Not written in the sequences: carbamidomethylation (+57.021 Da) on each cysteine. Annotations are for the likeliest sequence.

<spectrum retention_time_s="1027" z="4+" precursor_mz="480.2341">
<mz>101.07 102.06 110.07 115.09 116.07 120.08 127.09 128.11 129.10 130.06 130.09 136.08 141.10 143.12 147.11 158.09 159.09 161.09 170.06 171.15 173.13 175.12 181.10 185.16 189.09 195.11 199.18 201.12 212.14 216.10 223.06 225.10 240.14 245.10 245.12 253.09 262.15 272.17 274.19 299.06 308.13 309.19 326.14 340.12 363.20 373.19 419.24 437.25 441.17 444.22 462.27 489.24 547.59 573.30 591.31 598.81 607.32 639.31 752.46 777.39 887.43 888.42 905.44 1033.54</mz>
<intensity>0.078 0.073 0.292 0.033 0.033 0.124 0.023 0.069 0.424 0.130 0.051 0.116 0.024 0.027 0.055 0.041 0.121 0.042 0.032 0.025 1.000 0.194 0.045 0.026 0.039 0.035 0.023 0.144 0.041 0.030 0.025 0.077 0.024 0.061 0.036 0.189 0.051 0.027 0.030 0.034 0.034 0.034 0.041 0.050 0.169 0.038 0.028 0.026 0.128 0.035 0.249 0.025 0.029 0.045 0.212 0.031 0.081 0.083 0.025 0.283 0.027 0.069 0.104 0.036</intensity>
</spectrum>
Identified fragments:
m/z 101.07: imm. Q
m/z 102.06: imm. E
m/z 110.07: imm. H
m/z 158.09: y(1)-NH3
m/z 159.09: imm. W
m/z 161.09: int TS-CO
m/z 173.13: a(2)
m/z 175.12: y(1)
m/z 189.09: int TS
m/z 201.12: b(2)
m/z 225.10: int SH
m/z 245.10: int PM(ox)
m/z 245.12: y(2)-NH3
m/z 253.09: int HD
m/z 262.15: y(2)
m/z 308.13: int TSH-H2O
m/z 326.14: int TSH
m/z 340.12: int SHD
m/z 363.20: y(3)
m/z 441.17: int TSHD
m/z 444.22: y(7)-H2O 2+
m/z 462.27: y(4)
m/z 573.30: y(5)-H2O
m/z 591.31: y(5)
m/z 607.32: y(10)-CH4SO 2+
m/z 639.31: y(10) 2+
m/z 777.39: y(6)
m/z 887.43: y(7)-H2O
m/z 888.42: y(7)-NH3
m/z 905.44: y(7)
m/z 1033.54: y(8)
Possible sequences: {"SLTSHDPM(ox)KQWEVTSR": "99%"}
Elemental formula: C81H128N24O28S | Bond coverage: 10 of 15 | Source protein: Phosphatidylinositol 3,4,5-trisphosphate 5-phosphatase 1 (INPP5D, Q92835) | Residues: 883-898 | Observed mass: 1916.907 Da

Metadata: The sample was sourced from Homo sapiens. Protein cleavage by trypsin. Fragmented using HCD.